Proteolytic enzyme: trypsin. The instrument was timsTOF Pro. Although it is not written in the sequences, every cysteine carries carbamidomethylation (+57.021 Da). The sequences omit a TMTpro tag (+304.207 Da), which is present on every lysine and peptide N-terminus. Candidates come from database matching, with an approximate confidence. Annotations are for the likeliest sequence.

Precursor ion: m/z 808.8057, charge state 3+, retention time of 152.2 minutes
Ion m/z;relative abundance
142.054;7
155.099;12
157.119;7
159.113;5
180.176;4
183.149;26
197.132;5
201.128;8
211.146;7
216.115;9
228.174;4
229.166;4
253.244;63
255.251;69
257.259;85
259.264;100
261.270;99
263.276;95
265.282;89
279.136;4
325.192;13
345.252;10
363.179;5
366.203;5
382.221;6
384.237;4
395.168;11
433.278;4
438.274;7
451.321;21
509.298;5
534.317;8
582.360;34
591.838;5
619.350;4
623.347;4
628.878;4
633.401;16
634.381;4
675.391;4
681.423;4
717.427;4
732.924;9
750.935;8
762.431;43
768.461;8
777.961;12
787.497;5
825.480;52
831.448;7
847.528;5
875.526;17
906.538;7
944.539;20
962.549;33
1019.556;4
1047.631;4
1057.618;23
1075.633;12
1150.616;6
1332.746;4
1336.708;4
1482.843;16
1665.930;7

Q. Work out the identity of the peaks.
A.
451.321	y(1) +K
582.360	y(2) +M
681.423	y(3) +V
768.461	y(4) +S
825.480	y(5) +G
675.391	y(10)(2+)
433.278	b(1) +Q
534.317	b(2) +T
633.401	b(3) +V
762.431	b(4) +E
875.526	b(5) +L
962.549	b(6) +S
1075.633	b(7) +L
906.538	y(6)-H2O
1332.746	y(10)-NH3
944.539	b(6)-H2O
1057.618	b(7)-H2O
1482.843	b(11)-H2O
1047.631	a(7)
438.274	internal-LPLN

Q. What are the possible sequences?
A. QTVELSLPLNTVGSVMK
Confidence: 0.99

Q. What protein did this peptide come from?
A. AP-1 complex subunit beta-1-like protein (H671_1g1182, A0A061INS0), residues 789 to 805 (other genes whose proteins hold it: 1).

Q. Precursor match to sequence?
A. Calculated m/z: 808.8058; error: -0.1 ppm.

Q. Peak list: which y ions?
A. y1, y2, y3, y4, y5 and y10.

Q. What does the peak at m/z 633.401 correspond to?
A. m/z 633.401, ion b(3), the first 3 residues (QTV), charge 1+.